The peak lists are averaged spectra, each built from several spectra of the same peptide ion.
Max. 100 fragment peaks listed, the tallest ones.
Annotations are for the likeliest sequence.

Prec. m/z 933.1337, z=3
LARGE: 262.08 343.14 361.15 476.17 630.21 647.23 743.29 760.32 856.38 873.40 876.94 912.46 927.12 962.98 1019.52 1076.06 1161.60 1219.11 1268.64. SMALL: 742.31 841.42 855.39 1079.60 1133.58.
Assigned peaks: 262.08 [b2+], 343.14 [b3-H2O+], 361.15 [b3+], 476.17 [b4+], 630.21 [b6-NH3+], 647.23 [b6+], 742.31 [b7-H2O+], 743.29 [b7-NH3+], 760.32 [b7+], 841.42 [y14++], 855.39 [b8-H2O+], 856.38 [b8-NH3+], 873.40 [b8+], 876.94 [y15++], 912.46 [y16++], 927.12 [p-H2O+++], 962.98 [y17++], 1019.52 [y18++], 1076.06 [y19++], 1079.60 [y9+], 1161.60 [y21++], 1219.11 [y22++], 1268.64 [y23++]
Candidate peptides:
* C(cam)TVDGNLITAATYNSHPEFISLFVK (90%)
Modified residues: carbamidomethylation on C1; Theoretical neutral mass: 2796.3793 Da; Order not shown by the fragments: C1-T2, G5-N6, T12-H16, P17-K25

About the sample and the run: The sample originates from Zea mays. Fragmentation mode: CID.